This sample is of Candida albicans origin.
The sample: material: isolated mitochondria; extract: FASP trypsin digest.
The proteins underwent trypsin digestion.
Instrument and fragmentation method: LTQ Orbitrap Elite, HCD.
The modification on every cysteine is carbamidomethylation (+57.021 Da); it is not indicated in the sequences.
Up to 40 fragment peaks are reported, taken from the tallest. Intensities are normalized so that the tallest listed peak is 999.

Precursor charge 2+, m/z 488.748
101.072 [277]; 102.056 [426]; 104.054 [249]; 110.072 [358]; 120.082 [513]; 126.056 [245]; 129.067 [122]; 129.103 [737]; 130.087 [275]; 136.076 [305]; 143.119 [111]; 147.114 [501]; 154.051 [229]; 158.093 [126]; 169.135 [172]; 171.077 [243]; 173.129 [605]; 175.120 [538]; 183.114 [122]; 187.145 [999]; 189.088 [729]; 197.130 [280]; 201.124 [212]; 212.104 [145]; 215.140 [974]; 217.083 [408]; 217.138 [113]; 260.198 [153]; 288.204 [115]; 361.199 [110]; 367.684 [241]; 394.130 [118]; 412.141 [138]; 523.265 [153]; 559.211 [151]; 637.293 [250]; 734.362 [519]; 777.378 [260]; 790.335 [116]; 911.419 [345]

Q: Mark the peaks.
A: 102.056 = a1, 120.082 = imm F, 158.093 = y1-NH3, 175.120 = y1, 215.140 = a2, 367.684 = y6++, 523.265 = y4, 734.362 = y6

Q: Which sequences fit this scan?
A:
* EIPNNSFR | 0.98